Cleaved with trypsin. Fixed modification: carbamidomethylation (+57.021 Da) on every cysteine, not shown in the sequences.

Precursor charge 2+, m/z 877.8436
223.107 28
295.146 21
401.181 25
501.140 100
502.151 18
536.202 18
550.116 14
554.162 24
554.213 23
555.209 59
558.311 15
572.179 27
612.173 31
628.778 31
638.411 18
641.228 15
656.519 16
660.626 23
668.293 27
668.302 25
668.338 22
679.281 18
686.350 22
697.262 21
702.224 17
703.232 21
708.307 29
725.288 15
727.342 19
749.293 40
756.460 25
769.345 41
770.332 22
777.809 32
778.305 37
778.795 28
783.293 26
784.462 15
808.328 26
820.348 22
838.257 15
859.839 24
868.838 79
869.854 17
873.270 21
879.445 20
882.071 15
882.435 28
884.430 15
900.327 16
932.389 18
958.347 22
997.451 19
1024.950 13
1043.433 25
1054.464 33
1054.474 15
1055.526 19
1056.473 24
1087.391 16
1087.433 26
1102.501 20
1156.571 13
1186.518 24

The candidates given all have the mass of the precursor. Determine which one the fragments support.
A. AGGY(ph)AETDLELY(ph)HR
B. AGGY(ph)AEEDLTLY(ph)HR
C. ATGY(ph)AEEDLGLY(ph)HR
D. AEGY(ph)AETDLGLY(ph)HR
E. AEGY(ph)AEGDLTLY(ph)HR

E, that is, AEGY(ph)AEGDLTLY(ph)HR. A count of matched b and y ions gives 4 for A, 7 for B, 3 for C, 8 for D and 12 for E.

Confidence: near certain
What each peak is:
* 555.21 = y3
* 668.29 = y4
* 769.35 = y5
* 882.44 = y6
* 997.45 = y7
* 1054.47 = y8
* 749.29 = y11(2+)
* 777.81 = y12(2+)
* 501.14 = b4
* 572.18 = b5
* 873.27 = b8
* 1087.39 = b10
* 554.16 = b5-18
* 868.84 = p-18(2+)
* 778.31 = y12(2+) M+1